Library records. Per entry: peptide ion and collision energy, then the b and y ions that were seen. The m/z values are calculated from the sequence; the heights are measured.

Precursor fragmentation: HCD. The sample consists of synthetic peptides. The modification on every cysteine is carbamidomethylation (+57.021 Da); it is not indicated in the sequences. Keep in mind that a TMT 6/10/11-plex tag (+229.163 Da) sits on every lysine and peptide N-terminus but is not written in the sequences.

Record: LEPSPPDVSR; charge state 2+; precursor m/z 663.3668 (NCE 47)
175.119   0.85 "y1"
262.151   0.17 "y2"
335.680   0.02 "y6^2+"
343.254   0.66 "b1"
361.219   1.00 "y3"
472.297   0.71 "b2"
476.246   0.04 "y4"
569.350   0.08 "b3"
573.299   0.08 "y5"
656.382   0.29 "b4"
670.352   0.17 "y6"
757.384   0.04 "y7"
854.437   0.29 "y8"
965.514   0.07 "b7"
983.479   0.03 "y9"

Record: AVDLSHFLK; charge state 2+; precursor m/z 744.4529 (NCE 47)
301.207   0.52 "b1"
376.276   0.36 "y1"
400.276   0.19 "b2"
489.360   0.21 "y2"
515.303   1.00 "b3"
628.387   0.27 "b4"
636.428   0.18 "y3"
715.419   0.31 "b5"
773.487   0.07 "y4"
852.478   0.08 "b6"
860.519   0.04 "y5"
973.603   0.02 "y6"
999.546   0.02 "b7"

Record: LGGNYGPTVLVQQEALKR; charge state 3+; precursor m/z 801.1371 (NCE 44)
175.119   0.38 "y1"
343.254   0.26 "b1"
358.753   0.11 "y4^2+"
400.276   0.16 "b2"
457.297   0.20 "b3"
532.377   0.06 "y2"
551.333   0.04 "y7^2+"
571.340   0.87 "b4"
600.867   0.03 "y8^2+"
645.461   0.02 "y3"
716.498   0.17 "y4"
734.403   0.46 "b5"
791.425   1.00 "b6"
805.993   0.02 "y12^2+"
834.504   0.03 "y13^2+"
845.541   0.07 "y5"
888.478   0.03 "b7"
973.599   0.12 "y6"
989.525   0.30 "b8"
1088.594   0.17 "b9"
1101.658   0.18 "y7"
1200.726   0.23 "y8"
1300.746   0.03 "b11"
1313.810   0.20 "y9"
1412.879   0.06 "y10"
1513.926   0.04 "y11"
1610.979   0.05 "y12"
1668.001   0.08 "y13"

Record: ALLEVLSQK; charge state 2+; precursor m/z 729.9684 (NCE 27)
301.207   0.67 "b1"
376.276   0.64 "y1"
414.291   0.82 "b2"
504.334   0.38 "y2"
527.375   0.65 "b3"
591.366   1.00 "y3"
656.418   0.82 "b4"
704.450   0.86 "y4"
755.486   0.75 "b5"
803.519   0.53 "y5"
868.570   0.48 "b6"
932.561   0.39 "y6"
955.603   0.13 "b7"
1045.646   0.27 "y7"
1083.661   0.09 "b8"
1158.729   0.22 "y8"

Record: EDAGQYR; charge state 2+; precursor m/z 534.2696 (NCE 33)
175.119   0.52 "y1"
338.182   0.08 "y2"
359.213   0.11 "b1"
474.240   1.00 "b2"
545.277   0.18 "b3"
594.299   0.97 "y5"
602.298   0.17 "b4"
709.326   0.18 "y6"
730.357   0.59 "b5"
893.420   0.20 "b6"

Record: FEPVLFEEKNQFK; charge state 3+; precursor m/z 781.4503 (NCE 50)
376.276   0.40 "y1"
377.239   0.99 "b1"
506.281   1.00 "b2"
523.344   0.23 "y2"
603.334   0.44 "b3"
651.403   0.10 "y3"
702.402   0.46 "b4"
764.432   0.02 "y8^2+"
765.446   0.12 "y4"
815.486   0.19 "b5"
962.555   0.09 "b6"
1091.597   0.05 "b7"
1220.640   0.03 "b8"

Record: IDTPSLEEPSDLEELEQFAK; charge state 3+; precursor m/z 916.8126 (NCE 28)
376.276   0.64 "y1"
447.313   0.85 "y2"
482.787   0.05 "y6^2+"
559.329   0.11 "b3"
594.381   0.55 "y3"
722.440   0.36 "y4"
743.414   0.07 "b5"
817.927   0.12 "y12^2+"
851.482   0.42 "y5"
856.498   0.18 "b6"
964.567   0.15 "y6"
985.540   0.42 "b7"
1093.609   0.10 "y7"
1114.583   1.00 "b8"
1222.652   0.11 "y8"
1413.695   0.11 "b11"
1655.821   0.06 "b13"

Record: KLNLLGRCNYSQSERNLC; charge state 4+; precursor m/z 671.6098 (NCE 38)
179.048   1.00 "y1"
292.133   0.13 "y2"
294.218   0.40 "b1^2+"
350.760   0.17 "b2^2+"
407.781   0.56 "b3^2+"
418.620   0.09 "b7^3+"
464.323   0.33 "b4^2+"
509.978   0.14 "b9^3+"
520.865   0.37 "b5^2+"
549.376   0.15 "b6^2+"
562.277   0.24 "y4"
564.332   0.12 "b10^3+"
587.428   0.17 "b1"
593.343   0.18 "b11^3+"
636.029   0.19 "b12^3+"
665.040   0.14 "b13^3+"
691.319   0.07 "y5"
708.054   0.20 "b14^3+"
764.463   0.07 "b9^2+"
778.351   0.25 "y6"
878.896   0.15 "y14^2+"
906.410   0.15 "y7"
935.438   0.06 "y15^2+"
953.540   0.06 "b12^2+"
992.460   0.09 "y16^2+"
993.442   0.32 "y8"
1049.002   0.10 "y17^2+"
1430.579   0.05 "y11"